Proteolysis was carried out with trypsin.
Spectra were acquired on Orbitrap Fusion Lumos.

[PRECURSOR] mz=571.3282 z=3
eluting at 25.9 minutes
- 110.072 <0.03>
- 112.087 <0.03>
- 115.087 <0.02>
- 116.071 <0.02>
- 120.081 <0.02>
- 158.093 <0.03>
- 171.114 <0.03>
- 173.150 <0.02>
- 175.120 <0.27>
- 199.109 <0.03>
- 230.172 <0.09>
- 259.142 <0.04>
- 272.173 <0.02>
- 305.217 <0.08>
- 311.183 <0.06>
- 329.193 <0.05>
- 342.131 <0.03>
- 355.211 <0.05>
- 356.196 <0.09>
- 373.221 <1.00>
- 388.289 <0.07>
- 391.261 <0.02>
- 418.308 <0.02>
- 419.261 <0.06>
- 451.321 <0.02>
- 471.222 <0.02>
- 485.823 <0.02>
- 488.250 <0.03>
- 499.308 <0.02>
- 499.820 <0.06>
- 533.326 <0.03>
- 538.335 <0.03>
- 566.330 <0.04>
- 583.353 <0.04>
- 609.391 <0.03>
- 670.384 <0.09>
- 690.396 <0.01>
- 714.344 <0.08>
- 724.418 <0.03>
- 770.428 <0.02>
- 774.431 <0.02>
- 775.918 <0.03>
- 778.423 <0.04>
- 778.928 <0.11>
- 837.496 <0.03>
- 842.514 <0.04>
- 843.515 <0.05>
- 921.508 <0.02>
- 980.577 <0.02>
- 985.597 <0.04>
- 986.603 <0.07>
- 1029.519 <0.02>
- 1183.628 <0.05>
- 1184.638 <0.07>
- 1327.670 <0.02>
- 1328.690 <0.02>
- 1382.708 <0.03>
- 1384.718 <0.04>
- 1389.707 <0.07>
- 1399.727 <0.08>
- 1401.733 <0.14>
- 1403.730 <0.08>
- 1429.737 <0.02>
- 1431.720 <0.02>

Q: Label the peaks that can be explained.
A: y1 +R = 175.120; y3 +PT = 373.221; y4 +D = 488.250; y6 +PE = 714.344; b1 +[+304.2071]-N = 419.261; b2 +F = 566.330; b3(2+) +K[+304.2071] = 499.820; b6(2+) +PED = 670.384; y1-NH3 = 158.093; y2-NH3 = 259.142; y3-H2O = 355.211; y3-NH3 = 356.196; y4-NH3 = 471.222; a1 = 391.261; a2 = 538.335; int(PT-CO) = 171.114; int(PT) = 199.109; int(PED) = 342.131; int(K[+304.2071]PED) = 774.431; immonium R-NH3 = 112.087; immonium F = 120.081; intact tag = 305.217

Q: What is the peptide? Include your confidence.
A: [+304.2071]-NFK[+304.2071]PEDPTR
Conf.: very high
Not ruled out: none in contention